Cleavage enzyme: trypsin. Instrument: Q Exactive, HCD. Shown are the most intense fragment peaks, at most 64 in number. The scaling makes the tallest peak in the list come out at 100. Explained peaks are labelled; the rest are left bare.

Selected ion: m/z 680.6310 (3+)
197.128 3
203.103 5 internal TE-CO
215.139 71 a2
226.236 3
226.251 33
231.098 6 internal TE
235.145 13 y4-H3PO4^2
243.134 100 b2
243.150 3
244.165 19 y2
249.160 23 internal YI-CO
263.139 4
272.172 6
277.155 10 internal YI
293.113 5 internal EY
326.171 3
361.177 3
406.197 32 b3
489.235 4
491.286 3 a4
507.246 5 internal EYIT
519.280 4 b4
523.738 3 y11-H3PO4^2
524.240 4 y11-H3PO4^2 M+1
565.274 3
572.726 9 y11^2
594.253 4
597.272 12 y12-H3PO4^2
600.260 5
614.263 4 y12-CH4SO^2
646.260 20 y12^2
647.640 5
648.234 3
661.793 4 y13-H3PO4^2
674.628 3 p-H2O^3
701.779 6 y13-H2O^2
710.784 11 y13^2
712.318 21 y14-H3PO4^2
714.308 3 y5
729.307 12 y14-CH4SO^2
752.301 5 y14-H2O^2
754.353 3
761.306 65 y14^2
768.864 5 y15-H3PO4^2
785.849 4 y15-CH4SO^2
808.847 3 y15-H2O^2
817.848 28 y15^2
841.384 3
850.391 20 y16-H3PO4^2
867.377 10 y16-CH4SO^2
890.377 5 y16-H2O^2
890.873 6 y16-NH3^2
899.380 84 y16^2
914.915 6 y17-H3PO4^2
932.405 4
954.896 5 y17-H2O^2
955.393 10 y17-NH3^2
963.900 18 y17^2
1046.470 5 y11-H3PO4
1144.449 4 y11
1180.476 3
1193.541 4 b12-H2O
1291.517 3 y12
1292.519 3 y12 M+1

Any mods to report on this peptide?
Yes, the peptide carries oxidation on M14 and phosphorylation on S16.

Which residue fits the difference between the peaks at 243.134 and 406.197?
The residue matching the gap of 163.063 is tyrosine (Y), residue mass 163.063.

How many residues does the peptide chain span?
It has 18 residues.

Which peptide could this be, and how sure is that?
* IEYITEFGGGSGDM(+15.99)RS(+79.97)PK (95%)

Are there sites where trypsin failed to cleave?
Missed sites: 1, after R15.

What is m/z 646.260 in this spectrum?
Ion: y12^2. m/z: 646.260. Corresponds to the last 12 residues (FGGGSGDMRSPK), charge 2+.

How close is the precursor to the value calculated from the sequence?
Computed m/z 680.6309, giving +0.2 ppm error.